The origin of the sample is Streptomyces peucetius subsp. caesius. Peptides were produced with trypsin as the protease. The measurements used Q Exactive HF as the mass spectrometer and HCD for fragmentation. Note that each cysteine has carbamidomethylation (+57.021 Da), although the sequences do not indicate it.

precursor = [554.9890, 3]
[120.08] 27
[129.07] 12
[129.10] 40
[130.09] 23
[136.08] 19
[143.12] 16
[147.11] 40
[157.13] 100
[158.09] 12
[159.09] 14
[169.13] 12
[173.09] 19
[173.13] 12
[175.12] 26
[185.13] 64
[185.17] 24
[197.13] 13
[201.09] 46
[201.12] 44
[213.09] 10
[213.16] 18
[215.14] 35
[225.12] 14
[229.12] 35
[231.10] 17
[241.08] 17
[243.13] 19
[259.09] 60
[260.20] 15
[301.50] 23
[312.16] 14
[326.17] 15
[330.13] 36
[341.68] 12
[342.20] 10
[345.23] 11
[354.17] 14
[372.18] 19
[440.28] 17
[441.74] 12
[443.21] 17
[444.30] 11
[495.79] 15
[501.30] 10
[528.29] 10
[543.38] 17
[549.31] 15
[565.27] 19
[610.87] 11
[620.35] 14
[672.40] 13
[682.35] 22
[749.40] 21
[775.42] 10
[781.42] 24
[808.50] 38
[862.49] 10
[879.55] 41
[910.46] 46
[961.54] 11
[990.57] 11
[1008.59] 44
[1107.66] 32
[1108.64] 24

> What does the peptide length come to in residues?
Number of residues: 16.

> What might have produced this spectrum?
1) LAEEIVEAGAHVLAIK (0.99)

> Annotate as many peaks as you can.
y1 = 147.11; y2 = 260.20; y5 = 543.38; y8 = 808.50; y9 = 879.55; y9²⁺ = 440.28; y10 = 1008.59; y11 = 1107.66; y12²⁺ = 610.87; y15²⁺ = 775.42; b2 = 185.13; b4 = 443.21; y1-H2O = 129.10; y1-NH3 = 130.09; y10-H2O = 990.57; y10-H2O²⁺ = 495.79; a2 = 157.13; prec-NH3³⁺ = 549.31; AEE internal = 330.13; EIV internal = 342.20; EEI-H2O internal = 354.17; EEI internal = 372.18

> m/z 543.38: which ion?
At m/z 543.38 the ion is y5, which denotes the last 5 residues (VLAIK), charge 1+.

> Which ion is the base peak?
m/z 157.13 = a2; the first 2 residues (LA), charge 1+, minus CO.

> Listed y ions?
y1, y2, y5, y8, y9, y10, y11, y12 and y15.

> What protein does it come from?
Pyruvate carboxylase (OGH68_01335, A0ABY6HZW2), residues 689 to 704.